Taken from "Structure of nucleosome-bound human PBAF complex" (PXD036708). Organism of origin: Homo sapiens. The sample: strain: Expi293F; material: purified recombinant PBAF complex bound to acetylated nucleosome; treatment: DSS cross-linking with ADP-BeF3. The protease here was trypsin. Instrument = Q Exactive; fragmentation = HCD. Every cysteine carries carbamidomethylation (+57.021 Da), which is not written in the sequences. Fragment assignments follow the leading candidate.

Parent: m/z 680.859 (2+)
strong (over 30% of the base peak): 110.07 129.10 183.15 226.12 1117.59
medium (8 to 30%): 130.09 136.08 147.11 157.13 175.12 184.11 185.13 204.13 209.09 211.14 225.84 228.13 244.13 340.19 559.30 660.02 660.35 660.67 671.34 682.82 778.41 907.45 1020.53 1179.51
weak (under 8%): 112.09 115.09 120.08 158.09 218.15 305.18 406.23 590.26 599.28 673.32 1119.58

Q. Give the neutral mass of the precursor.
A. It is 1359.703 Da, since (m/z − 1.00728) × 2 gives that value.

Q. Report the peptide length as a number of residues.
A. The peptide is 12 residues long.

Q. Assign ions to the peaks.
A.
- y1-H2O, 129.10
- y1-NH3, 130.09
- y1, 147.11
- y2, 218.15
- b2-H2O, 226.12
- b2, 244.13
- y3, 305.18
- internal PIE, 340.19
- y4, 406.23
- y10^2+, 559.30
- internal PIEMQ, 599.28
- y7, 778.41
- y8, 907.45
- y9, 1020.53
- y10, 1117.59

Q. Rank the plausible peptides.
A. {"DKPIEMQLTSAK": 0.99}

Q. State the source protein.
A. Armadillo repeat-containing protein 8 (ARMC8, Q8IUR7), residues 247 to 258.